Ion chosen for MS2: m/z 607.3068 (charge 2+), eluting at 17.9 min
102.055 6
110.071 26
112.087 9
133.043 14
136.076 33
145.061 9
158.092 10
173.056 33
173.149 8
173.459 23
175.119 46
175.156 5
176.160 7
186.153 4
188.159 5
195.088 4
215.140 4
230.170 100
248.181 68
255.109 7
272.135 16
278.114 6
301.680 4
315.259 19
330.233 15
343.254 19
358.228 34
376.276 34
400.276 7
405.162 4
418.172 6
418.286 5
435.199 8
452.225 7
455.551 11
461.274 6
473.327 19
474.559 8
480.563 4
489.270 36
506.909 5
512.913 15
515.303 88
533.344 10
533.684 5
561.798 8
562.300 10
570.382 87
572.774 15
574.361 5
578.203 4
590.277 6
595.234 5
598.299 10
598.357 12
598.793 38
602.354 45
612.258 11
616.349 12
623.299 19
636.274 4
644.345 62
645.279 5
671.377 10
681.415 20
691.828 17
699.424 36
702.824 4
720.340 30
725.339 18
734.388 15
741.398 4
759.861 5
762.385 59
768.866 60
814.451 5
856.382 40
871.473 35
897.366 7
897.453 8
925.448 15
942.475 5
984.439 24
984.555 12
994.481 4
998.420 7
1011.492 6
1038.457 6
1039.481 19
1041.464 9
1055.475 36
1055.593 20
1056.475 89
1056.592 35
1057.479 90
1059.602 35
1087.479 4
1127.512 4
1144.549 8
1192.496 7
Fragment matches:
175.119,y1
452.225,y3
612.258,y4
725.339,y5
856.382,y6
358.228,b1
489.270,b2
602.354,b3
762.385,b4
925.448,b5
158.092,y1-17
272.135,y2-17
435.199,y3-17
595.234,y4-17
330.233,a1
461.274,a2
574.361,a3
734.388,a4
897.453,a5
598.299,p-18^2
598.793,p-17^2
405.162,internal MLC(+57.02)
112.087,imm. R-17
133.043,imm. C(cam)
136.076,imm. Y
230.170,tag ion
Interpretation: (+229.16)-QMLC(+57.02)YNR
Confidence in the match: 99%
Modifications: a TMT 6/10/11-plex tag on the N-terminus and carbamidomethylation on C4
Monoisotopic mass: 1212.5946 Da
Mass error: +3.6 ppm
Explained intensity: 31%
Cleavages seen: 6 of 6
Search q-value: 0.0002
Protein's organism: Homo sapiens
Order not shown by the fragments: none

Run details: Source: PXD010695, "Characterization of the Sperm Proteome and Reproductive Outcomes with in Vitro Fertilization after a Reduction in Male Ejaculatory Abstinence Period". The biological material was derived from Homo sapiens. The sample: material: sperm from semen; clinical group: normal. Digest: trypsin. Run on Orbitrap Fusion, fragmented with HCD.